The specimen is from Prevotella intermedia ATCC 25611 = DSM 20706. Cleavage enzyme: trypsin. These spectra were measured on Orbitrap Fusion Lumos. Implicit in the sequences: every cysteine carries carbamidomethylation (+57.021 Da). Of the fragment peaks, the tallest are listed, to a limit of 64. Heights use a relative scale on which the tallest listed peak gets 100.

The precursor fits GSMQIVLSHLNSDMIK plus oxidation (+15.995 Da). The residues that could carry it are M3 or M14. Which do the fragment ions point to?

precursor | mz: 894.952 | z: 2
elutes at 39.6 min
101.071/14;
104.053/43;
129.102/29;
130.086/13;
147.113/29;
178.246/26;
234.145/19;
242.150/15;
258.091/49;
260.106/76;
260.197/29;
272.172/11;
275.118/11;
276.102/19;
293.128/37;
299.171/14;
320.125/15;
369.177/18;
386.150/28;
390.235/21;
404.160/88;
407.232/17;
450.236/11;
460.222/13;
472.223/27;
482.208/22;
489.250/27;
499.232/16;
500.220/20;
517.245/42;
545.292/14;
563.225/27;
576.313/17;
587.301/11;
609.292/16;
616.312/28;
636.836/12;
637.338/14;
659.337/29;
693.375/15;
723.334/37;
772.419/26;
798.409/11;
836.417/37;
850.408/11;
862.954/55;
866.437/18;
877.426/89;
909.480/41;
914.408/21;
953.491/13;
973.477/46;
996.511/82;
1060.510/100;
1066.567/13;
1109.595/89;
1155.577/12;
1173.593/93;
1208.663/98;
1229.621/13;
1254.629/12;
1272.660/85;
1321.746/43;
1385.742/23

The residue carrying it is M14: GSMQIVLSHLNSDM(ox)IK. The fragment evidence, b4+ at 404.160, y9+ at 1060.510 and y10+ at 1173.593, agrees with M14 but not with M3.

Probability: 99%
Explained peaks:
y9+: 1060.510
y11-CH4SO+: 1208.663
y10+: 1173.593
y10-CH4SO+: 1109.595
b4+: 404.160
y11+: 1272.660
y9-CH4SO+: 996.511
int. MQ: 260.106
prec-CH4SO++: 862.954
b3-H2O+: 258.091
y8+: 973.477
y12-CH4SO+: 1321.746
imm M: 104.053
b5+: 517.245
y8-CH4SO+: 909.480
y6+: 723.334
y7+: 836.417
y2+: 260.197
y1-H2O+: 129.102
y1+: 147.113
y6-CH4SO+: 659.337
b4-H2O+: 386.150
b6+: 616.312
a5+: 489.250
y7-CH4SO+: 772.419
y12+: 1385.742
b5-NH3+: 500.220
b3+: 276.102
y15++: 866.437
y3+: 407.232
b5-H2O+: 499.232
y5+: 609.292
int. QI: 242.150
y12++: 693.375
imm Q: 101.071
y5-CH4SO+: 545.292
y11++ isotope: 637.338
b9+: 953.491
int. SMQI: 460.222
y1-NH3+: 130.086
b10+: 1066.567
y11++: 636.836
y10-H2O+: 1155.577
y10++: 587.301